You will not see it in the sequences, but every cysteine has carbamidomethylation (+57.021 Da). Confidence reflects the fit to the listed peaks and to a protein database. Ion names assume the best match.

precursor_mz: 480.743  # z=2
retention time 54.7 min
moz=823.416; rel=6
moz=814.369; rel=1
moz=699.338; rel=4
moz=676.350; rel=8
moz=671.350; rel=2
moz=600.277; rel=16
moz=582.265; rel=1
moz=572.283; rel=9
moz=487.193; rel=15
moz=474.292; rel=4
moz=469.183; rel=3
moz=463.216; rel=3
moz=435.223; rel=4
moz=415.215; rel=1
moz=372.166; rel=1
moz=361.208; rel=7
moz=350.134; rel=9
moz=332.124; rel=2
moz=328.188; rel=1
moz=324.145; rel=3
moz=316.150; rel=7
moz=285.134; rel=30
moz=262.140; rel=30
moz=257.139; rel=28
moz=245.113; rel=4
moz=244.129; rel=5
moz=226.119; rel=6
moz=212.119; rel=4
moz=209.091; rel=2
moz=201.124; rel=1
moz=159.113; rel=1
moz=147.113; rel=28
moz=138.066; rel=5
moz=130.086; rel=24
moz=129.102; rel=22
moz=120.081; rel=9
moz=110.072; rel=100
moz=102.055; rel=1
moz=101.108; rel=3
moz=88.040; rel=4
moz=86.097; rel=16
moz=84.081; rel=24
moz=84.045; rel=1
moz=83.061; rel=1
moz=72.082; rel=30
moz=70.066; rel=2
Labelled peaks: 72.082 imm(V), 84.081 imm(K-NH3), 86.097 imm(L/I), 88.040 imm(D), 101.108 imm(K), 110.072 imm(H), 120.081 imm(F), 129.102 y1-H2O, 130.086 y1-NH3, 147.113 y1, 244.129 y2-H2O, 245.113 y2-NH3, 257.139 a2, 262.140 y2, 285.134 b2, 316.150 int. SDL, 328.188 int. DLV, 332.124 int. FSD-H2O, 350.134 int. FSD, 361.208 y3, 372.166 b3, 415.215 int. SDLV, 463.216 int. FSDL, 469.183 b4-H2O, 474.292 y4, 487.193 b4, 572.283 a5, 582.265 b5-H2O, 600.277 b5, 671.350 a6, 676.350 y6, 699.338 b6, 814.369 b7, 823.416 y7
Top hit: HFSDLVDK
Probability correct: 99%
Intensity explained: 93%
Bond coverage: 7 of 7
Neutral mass: 959.471 Da
Order not fixed by the main ion series: none

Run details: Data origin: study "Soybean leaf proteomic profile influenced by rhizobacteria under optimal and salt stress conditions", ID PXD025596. The sample material stems from Glycine max. The sample: material: leaf; setting: growth chamber, vermiculite; time: 28 days after planting. Enzyme used for proteolysis: trypsin. The mass spectrometer used for acquisition was Q Exactive HF.